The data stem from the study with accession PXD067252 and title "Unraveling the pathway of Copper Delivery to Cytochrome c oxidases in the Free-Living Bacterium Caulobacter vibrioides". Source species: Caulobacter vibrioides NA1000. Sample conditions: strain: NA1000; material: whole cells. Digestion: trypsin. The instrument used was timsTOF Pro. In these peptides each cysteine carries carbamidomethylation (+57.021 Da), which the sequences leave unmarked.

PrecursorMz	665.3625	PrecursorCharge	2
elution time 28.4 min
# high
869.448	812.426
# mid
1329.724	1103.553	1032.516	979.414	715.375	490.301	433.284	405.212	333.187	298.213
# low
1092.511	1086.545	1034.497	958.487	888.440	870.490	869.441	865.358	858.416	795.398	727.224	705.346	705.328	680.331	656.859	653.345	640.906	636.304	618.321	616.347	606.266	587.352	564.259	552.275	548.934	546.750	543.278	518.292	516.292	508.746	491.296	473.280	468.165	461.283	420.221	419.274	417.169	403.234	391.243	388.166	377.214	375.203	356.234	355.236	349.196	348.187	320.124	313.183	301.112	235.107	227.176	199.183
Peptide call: ILAYGPPPTSGTR
Reliability: 99%
Elemental formula: C60H96N16O18
Calculated monoisotopic mass: 1328.7089 Da
Matched intensity: 69%
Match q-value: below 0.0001
Protein's organism: Caulobacter vibrioides
Precursor neutral mass: 1328.710 Da
Peak annotations:
| m/z | ion |
|---|---|
| 333.19 | y3 +GTR |
| 420.22 | y4 +S |
| 618.32 | y6 +PT |
| 715.38 | y7 +P |
| 812.43 | y8 +P |
| 869.45 | y9 +G |
| 1032.52 | y10 +Y |
| 1103.55 | y11 +A |
| 552.28 | y11^2+ |
| 227.18 | b2 +IL |
| 298.21 | b3 +A |
| 795.40 | y8-NH3 |
| 543.28 | y11-H2O^2+ |
| 199.18 | a2 |
| 1329.72 | parent |
| 235.11 | internal-AY |
| 405.21 | internal-LAYG |